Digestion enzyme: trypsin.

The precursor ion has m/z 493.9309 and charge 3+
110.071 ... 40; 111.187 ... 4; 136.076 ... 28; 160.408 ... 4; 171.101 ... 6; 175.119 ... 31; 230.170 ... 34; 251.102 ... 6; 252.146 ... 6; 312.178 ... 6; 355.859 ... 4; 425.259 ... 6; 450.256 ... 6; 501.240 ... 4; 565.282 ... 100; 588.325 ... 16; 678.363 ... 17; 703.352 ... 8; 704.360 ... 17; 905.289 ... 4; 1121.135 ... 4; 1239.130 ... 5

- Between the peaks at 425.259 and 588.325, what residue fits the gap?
  A residue mass of 163.063, that of tyrosine (Y), matches the observed gap of 163.066.

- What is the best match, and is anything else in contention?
  (tmt)-YGDLVDYLHR
Chance of being right: 0.99
Next best: none

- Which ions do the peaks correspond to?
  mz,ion
110.071,Imm-H
136.076,Imm-Y
175.119,y1
230.170,intact tag
312.178,y2
425.259,y3
450.256,b2
565.282,b3
588.325,y4
678.363,b4
703.352,y5

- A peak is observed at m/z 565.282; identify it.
  The signal at m/z 565.282 is annotated b3: the first 3 residues (YGD), charge 1+.